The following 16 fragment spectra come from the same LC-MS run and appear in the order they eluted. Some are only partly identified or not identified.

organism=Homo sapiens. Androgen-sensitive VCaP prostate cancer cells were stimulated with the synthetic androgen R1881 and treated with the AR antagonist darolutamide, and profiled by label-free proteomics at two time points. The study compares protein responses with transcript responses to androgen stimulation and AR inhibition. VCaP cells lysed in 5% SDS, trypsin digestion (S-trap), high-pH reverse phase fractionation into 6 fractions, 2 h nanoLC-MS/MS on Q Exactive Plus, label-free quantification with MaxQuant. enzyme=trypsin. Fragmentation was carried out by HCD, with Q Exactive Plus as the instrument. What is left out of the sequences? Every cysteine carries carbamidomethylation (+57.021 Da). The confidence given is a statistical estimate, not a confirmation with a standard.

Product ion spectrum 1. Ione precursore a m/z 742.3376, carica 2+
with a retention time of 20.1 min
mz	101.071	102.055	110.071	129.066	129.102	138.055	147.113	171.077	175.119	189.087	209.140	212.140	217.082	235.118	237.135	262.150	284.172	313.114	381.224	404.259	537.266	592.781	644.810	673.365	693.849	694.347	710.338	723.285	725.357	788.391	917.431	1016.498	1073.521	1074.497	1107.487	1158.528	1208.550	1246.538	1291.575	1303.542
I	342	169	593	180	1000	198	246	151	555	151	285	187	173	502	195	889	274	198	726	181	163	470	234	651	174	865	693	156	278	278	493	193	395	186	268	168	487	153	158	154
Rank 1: KM(+15.99)TGSNTEEIDSR (90%)
Modifications: oxidation on M2; Bond coverage: 4 of 12; Protein: Oxidation resistance protein 1 (OXR1, Q8N573)
Fragment matches:
- immonium E, 102.055
- y(1), 175.119
- b(2)-CH4SO, 212.140
- y(2), 262.150
- precursor-CH4SO²⁺, 710.338
- b(10), 1107.487
- b(11)-CH4SO, 1158.528
- y(11), 1208.550
- y(12)-CH4SO, 1291.575

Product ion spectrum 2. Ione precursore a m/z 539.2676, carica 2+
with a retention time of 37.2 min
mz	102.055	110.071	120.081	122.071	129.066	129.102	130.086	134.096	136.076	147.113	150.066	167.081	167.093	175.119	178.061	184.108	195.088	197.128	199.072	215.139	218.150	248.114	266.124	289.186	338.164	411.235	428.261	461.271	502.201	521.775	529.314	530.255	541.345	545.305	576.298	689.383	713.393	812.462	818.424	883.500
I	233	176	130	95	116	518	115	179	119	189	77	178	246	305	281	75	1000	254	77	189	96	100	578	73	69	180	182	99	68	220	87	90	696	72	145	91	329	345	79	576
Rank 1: QMELDTAAAK (90%)
Modifications: none; Bond coverage: 7 of 9; Protein: RelA-associated inhibitor (PPP1R13L, Q8WUF5)
Fragment matches:
- immonium E, 102.055
- y(1)-H2O, 129.102
- y(1)-NH3, 130.086
- y(1), 147.113
- y(2), 218.150
- y(3), 289.186
- y(5), 461.271
- precursor-H2O²⁺, 530.255
- y(6), 576.298
- y(7), 689.383
- y(8), 818.424

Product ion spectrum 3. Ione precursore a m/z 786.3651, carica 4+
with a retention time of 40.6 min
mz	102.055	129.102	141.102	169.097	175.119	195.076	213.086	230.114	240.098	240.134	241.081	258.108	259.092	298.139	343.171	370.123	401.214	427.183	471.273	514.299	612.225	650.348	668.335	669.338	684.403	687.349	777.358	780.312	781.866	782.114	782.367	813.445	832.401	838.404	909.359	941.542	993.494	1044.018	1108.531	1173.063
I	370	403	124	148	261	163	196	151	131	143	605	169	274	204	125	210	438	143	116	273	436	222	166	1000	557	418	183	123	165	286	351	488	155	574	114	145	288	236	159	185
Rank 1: QEEENPAEETGEEKQDTQEKEGILPER (99%)
Modifications: none; Bond coverage: 13 of 26; Protein: Alpha-endosulfine (ENSA, O43768)
Fragment matches:
- immonium E, 102.055
- PA-CO internal, 141.102
- PA internal, 169.097
- y(1), 175.119
- a(2), 230.114
- b(2)-H2O, 240.098
- b(2)-NH3, 241.081
- b(2), 258.108
- EE internal, 259.092
- PAE internal, 298.139
- b(3)-NH3, 370.123
- y(3), 401.214
- PAEE internal, 427.183
- y(8)²⁺, 471.273
- y(4), 514.299
- b(5)-H2O, 612.225
- y(11)²⁺, 650.348
- y(6), 684.403
- b(7)-H2O, 780.312
- precursor-H2O⁴⁺, 781.866
- precursor-H2O⁴⁺ M+1, 782.114
- y(20)³⁺, 782.367
- y(7), 813.445
- y(22)³⁺, 838.404
- b(8)-H2O, 909.359
- y(8), 941.542
- y(17)²⁺, 993.494
- y(18)²⁺, 1044.018
- y(19)²⁺, 1108.531
- y(20)²⁺, 1173.063

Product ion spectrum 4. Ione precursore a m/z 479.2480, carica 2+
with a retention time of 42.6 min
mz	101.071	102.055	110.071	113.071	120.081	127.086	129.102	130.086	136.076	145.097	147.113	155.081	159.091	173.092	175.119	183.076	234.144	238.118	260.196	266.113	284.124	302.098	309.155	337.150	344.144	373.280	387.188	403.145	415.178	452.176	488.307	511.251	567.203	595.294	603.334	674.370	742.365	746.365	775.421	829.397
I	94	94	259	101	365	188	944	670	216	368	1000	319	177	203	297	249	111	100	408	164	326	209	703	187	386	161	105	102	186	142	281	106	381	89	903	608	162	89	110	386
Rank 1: KSFYWAR (90%)
Modifications: none; Bond coverage: 4 of 6; Protein: Squalene monooxygenase (SQLE, Q14534)
Fragment matches:
- immonium F, 120.081
- immonium Y, 136.076
- immonium W, 159.091
- y(1), 175.119
- y(4), 595.294
- y(5), 742.365
- y(6), 829.397

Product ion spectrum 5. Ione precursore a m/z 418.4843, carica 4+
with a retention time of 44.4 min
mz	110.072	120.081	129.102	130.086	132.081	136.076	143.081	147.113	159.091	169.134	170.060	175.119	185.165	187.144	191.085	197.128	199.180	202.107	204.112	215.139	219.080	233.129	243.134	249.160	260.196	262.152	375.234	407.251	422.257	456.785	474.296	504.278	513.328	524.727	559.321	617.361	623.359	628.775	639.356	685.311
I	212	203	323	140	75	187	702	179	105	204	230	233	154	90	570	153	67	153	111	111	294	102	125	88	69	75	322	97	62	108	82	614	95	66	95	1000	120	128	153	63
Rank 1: M(+15.99)M(+15.99)LTHLVVRPGLGSK (90%)
Modifications: oxidation on M1 and oxidation on M2; Bond coverage: 4 of 14
Fragment matches:
- immonium H, 110.072
- y(1)-H2O, 129.102
- y(1)-NH3, 130.086
- y(1), 147.113
- y(8)²⁺, 407.251
- y(9)²⁺, 456.785
- y(10)²⁺, 513.328

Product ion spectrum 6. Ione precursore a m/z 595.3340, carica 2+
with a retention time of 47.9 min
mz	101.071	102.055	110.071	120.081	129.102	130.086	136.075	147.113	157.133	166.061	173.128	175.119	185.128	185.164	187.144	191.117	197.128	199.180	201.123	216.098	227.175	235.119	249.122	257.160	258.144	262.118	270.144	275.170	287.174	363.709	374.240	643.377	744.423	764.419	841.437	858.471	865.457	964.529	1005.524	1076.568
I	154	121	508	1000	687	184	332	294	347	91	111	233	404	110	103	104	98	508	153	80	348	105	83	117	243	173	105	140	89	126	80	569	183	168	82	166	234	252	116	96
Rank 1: IAFNTPTAVQK (99%)
Modifications: none; Bond coverage: 8 of 10; Protein: Integral membrane protein 2A (ITM2A, O43736)
Fragment matches:
- immonium Q, 101.071
- immonium F, 120.081
- y(1)-H2O, 129.102
- y(1)-NH3, 130.086
- y(1), 147.113
- a(2), 157.133
- b(2), 185.128
- NT internal, 216.098
- y(2)-H2O, 257.160
- y(2)-NH3, 258.144
- FN internal, 262.118
- PTA internal, 270.144
- y(2), 275.170
- y(7)-H2O²⁺, 363.709
- y(3), 374.240
- y(6), 643.377
- y(7), 744.423
- y(8)-NH3, 841.437
- y(8), 858.471
- y(9), 1005.524
- y(10), 1076.568

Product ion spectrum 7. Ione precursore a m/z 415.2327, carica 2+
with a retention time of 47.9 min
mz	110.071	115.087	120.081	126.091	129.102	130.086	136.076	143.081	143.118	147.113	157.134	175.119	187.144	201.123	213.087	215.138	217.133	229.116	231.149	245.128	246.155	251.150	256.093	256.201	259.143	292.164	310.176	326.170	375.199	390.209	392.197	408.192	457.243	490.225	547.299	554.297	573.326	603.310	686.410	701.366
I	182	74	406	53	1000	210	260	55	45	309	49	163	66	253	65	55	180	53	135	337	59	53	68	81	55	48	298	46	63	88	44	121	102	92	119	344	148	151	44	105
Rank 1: KGPVGM(+15.99)PK (90%)
Modifications: oxidation on M6; Bond coverage: 3 of 7; Protein: WAP, Kazal, immunoglobulin, Kunitz and NTR domain-containing protein 2 (WFIKKN2, Q8TEU8)
Fragment matches:
- y(1)-H2O, 129.102
- y(1)-NH3, 130.086
- y(1), 147.113
- y(5), 547.299
- y(7), 701.366

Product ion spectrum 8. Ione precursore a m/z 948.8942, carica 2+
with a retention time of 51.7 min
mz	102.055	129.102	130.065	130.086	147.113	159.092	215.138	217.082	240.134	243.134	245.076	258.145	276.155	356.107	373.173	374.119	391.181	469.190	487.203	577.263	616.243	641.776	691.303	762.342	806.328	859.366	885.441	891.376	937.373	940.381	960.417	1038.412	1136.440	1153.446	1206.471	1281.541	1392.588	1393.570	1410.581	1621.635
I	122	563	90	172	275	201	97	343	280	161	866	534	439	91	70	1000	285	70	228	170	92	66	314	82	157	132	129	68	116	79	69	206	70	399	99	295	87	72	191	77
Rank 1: DEELEKDTMDNWDEK (99%)
Modifications: none; Bond coverage: 14 of 14; Protein: Zinc finger CCCH domain-containing protein 15 (ZC3H15, Q8WU90)
Fragment matches:
- immonium E, 102.055
- y(1)-H2O, 129.102
- y(1)-NH3, 130.086
- y(1), 147.113
- immonium W, 159.092
- EL-CO internal, 215.138
- a(2), 217.082
- EL internal, 243.134
- b(2), 245.076
- y(2)-H2O, 258.145
- y(2), 276.155
- b(3)-H2O, 356.107
- y(3)-H2O, 373.173
- b(3), 374.119
- y(3), 391.181
- y(7)²⁺, 469.190
- b(4), 487.203
- y(4), 577.263
- b(5), 616.243
- y(5), 691.303
- y(12)²⁺, 762.342
- y(6), 806.328
- b(7), 859.366
- y(14)²⁺, 891.376
- y(7), 937.373
- precursor-NH3²⁺, 940.381
- b(8), 960.417
- y(8), 1038.412
- y(9), 1153.446
- b(10), 1206.471
- y(10), 1281.541
- y(11)-NH3, 1393.570
- y(11), 1410.581
- b(13), 1621.635

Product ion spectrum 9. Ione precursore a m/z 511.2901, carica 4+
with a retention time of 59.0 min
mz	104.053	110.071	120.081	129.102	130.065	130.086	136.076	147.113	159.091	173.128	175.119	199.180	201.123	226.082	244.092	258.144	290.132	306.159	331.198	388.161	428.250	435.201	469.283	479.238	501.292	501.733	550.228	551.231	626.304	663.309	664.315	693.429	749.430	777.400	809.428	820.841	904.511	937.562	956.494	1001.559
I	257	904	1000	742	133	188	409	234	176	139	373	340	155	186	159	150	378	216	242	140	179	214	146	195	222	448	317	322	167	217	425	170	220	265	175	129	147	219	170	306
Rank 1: KADLILSYHPPIFRPM(+15.99)K (90%)
Modifications: oxidation on M16; Bond coverage: 4 of 16; Protein: NIF3-like protein 1 (NIF3L1, Q9GZT8)
Fragment matches:
- immonium M, 104.053
- immonium H, 110.071
- immonium F, 120.081
- y(1)-H2O, 129.102
- y(1)-NH3, 130.086
- immonium Y, 136.076
- y(1), 147.113
- SYH internal, 388.161
- b(4), 428.250
- b(8), 904.511
- y(8)-CH4SO, 937.562
- y(8), 1001.559

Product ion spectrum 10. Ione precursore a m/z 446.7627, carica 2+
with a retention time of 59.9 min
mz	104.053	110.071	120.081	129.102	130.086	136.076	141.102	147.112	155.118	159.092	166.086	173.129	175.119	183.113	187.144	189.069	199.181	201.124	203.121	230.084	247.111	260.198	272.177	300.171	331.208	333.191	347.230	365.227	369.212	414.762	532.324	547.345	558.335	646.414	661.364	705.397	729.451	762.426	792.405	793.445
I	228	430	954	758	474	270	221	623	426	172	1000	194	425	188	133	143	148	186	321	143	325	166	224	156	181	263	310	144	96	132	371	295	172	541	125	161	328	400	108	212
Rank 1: VM(+15.99)VSISLK (99%)
Modifications: oxidation on M2; Bond coverage: 6 of 7; Protein: Actin-related protein 2/3 complex subunit 2 (ARPC2, O15144)
Fragment matches:
- immonium M, 104.053
- y(1)-H2O, 129.102
- y(1)-NH3, 130.086
- y(1), 147.112
- b(2)-CH4SO, 183.113
- b(2), 247.111
- y(2), 260.198
- y(3), 347.230
- b(4)-CH4SO, 369.212
- precursor-CH4SO²⁺, 414.762
- y(5), 547.345
- y(6), 646.414
- y(7)-CH4SO, 729.451
- y(7), 793.445

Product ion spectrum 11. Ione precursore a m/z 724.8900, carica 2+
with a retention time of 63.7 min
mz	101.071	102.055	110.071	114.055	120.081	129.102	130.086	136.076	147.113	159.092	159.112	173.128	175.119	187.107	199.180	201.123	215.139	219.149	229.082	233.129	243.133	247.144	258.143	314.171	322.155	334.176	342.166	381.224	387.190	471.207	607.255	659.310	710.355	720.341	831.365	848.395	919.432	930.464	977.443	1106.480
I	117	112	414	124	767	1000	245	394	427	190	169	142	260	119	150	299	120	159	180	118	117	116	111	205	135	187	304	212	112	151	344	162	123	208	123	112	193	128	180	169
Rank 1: KYATLSLFNTYK (60%)
Fragment matches:
- immonium F, 120.081
- y(1)-H2O, 129.102
- y(1)-NH3, 130.086
- immonium Y, 136.076
- y(1), 147.113

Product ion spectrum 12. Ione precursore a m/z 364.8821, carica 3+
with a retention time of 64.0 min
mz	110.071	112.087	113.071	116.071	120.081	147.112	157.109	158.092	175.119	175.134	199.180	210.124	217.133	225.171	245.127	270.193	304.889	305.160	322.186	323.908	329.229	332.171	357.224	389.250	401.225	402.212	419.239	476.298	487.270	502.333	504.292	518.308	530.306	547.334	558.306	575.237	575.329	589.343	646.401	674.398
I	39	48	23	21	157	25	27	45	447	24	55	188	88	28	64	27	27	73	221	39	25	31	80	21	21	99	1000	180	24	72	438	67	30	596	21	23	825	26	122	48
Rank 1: RLSFAVPFR (99%)
Modifications: none; Bond coverage: 7 of 8; Protein: DNA-dependent protein kinase catalytic subunit (PRKDC, P78527)
Fragment matches:
- immonium R-NH3, 112.087
- immonium F, 120.081
- y(1)-H2O, 157.109
- y(1)-NH3, 158.092
- y(1), 175.119
- y(3)²⁺, 210.124
- PF-CO internal, 217.133
- PF internal, 245.127
- b(2), 270.193
- y(2)-NH3, 305.160
- y(2), 322.186
- a(3), 329.229
- b(3), 357.224
- y(3)-NH3, 402.212
- y(3), 419.239
- a(4), 476.298
- b(4)-NH3, 487.270
- b(4), 504.292
- y(4), 518.308
- a(5), 547.334
- b(5)-NH3, 558.306
- b(5), 575.329
- y(5), 589.343
- a(6), 646.401
- b(6), 674.398

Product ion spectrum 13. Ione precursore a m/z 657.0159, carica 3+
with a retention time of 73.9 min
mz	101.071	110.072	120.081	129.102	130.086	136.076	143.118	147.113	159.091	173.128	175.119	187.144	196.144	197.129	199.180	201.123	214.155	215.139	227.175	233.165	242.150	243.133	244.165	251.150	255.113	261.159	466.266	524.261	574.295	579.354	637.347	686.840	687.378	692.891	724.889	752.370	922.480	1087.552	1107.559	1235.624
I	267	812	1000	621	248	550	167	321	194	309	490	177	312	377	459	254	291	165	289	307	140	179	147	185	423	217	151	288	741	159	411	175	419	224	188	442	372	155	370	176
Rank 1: QLLELHQGQGLDIYWR (99%)
Modifications: none; Bond coverage: 9 of 15; Protein: Geranylgeranyl pyrophosphate synthase (GGPS1, O95749)
Fragment matches:
- a(1), 101.071
- immonium H, 110.072
- immonium Y, 136.076
- immonium W, 159.091
- y(1), 175.119
- LL-CO internal, 199.180
- a(2), 214.155
- LE-CO internal, 215.139
- LL internal, 227.175
- b(2), 242.150
- LE internal, 243.133
- LH internal, 251.150
- b(4)-H2O, 466.266
- y(3), 524.261
- b(5)-H2O, 579.354
- y(4), 637.347
- y(11)²⁺, 686.840
- y(5), 752.370
- y(7), 922.480
- b(10)-NH3, 1087.552
- y(9), 1107.559
- y(10), 1235.624

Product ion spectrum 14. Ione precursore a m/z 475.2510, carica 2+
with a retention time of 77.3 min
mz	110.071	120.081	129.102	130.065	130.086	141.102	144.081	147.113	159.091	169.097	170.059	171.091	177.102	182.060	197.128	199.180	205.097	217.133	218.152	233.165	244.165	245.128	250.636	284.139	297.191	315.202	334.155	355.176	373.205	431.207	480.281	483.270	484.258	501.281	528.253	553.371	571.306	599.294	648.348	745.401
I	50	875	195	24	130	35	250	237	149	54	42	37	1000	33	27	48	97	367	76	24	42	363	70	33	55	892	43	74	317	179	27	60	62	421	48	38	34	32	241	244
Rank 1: GFPFWPAK (99%)
Modifications: none; Bond coverage: 6 of 7; Protein: MYND-type zinc finger-containing chromatin reader ZMYND8 (ZMYND8, Q9ULU4)
Fragment matches:
- immonium F, 120.081
- y(1)-H2O, 129.102
- y(1)-NH3, 130.086
- PA-CO internal, 141.102
- y(1), 147.113
- immonium W, 159.091
- PA internal, 169.097
- a(2), 177.102
- b(2), 205.097
- FP-CO internal, 217.133
- y(2), 218.152
- FP internal, 245.128
- b(3)-H2O, 284.139
- y(3)-H2O, 297.191
- y(3), 315.202
- FW internal, 334.155
- WPA internal, 355.176
- y(6)²⁺, 373.205
- b(4)-H2O, 431.207
- y(4)-H2O, 483.270
- y(4)-NH3, 484.258
- y(4), 501.281
- PFWPA internal, 599.294
- y(5), 648.348
- y(6), 745.401

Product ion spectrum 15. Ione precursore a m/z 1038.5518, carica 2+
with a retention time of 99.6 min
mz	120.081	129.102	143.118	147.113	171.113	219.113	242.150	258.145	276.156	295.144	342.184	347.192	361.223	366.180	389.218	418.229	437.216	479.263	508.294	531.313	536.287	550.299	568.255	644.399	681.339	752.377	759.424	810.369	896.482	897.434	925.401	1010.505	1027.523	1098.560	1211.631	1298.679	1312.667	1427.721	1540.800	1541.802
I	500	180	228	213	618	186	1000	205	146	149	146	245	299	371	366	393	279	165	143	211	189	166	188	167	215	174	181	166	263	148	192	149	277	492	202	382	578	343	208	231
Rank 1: AVAFFLESIAMHDIIAAEK (99%)
Modifications: none; Bond coverage: 16 of 18; Protein: DNA-dependent protein kinase catalytic subunit (PRKDC, P78527)
Fragment matches:
- immonium F, 120.081
- y(1)-H2O, 129.102
- a(2), 143.118
- y(1), 147.113
- b(2), 171.113
- AF internal, 219.113
- b(3), 242.150
- y(2)-H2O, 258.145
- y(2), 276.156
- FF internal, 295.144
- y(3), 347.192
- a(4), 361.223
- AFF internal, 366.180
- b(4), 389.218
- y(4), 418.229
- AFFL internal, 479.263
- a(5), 508.294
- y(5), 531.313
- b(5), 536.287
- y(6), 644.399
- y(7), 759.424
- y(8), 896.482
- y(9)-NH3, 1010.505
- y(9), 1027.523
- y(10), 1098.560
- y(12), 1298.679
- y(13), 1427.721
- y(14), 1540.800
- y(14) M+1, 1541.802

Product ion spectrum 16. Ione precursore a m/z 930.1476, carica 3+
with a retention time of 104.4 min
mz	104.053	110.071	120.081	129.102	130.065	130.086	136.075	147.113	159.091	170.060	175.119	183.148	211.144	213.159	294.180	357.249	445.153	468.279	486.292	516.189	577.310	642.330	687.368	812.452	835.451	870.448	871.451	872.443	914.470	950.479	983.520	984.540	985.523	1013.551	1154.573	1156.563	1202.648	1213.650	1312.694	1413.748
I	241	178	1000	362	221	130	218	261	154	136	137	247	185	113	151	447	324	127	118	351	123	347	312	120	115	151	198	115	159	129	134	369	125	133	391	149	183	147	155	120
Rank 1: KTINGEDILFAMSTLGFDSYVEPLK (90%)
Modifications: none; Bond coverage: 9 of 24; Protein: Nuclear transcription factor Y subunit beta (NFYB, P25208)
Fragment matches:
- immonium M, 104.053
- immonium F, 120.081
- y(1)-H2O, 129.102
- y(1)-NH3, 130.086
- immonium Y, 136.075
- y(1), 147.113
- PL-CO internal, 183.148
- PL internal, 211.144
- y(3), 357.249
- y(4)-H2O, 468.279
- y(4), 486.292
- y(7), 835.451
- b(8), 871.451
- y(8), 950.479
- b(9), 984.540
- y(10), 1154.573
- b(11), 1202.648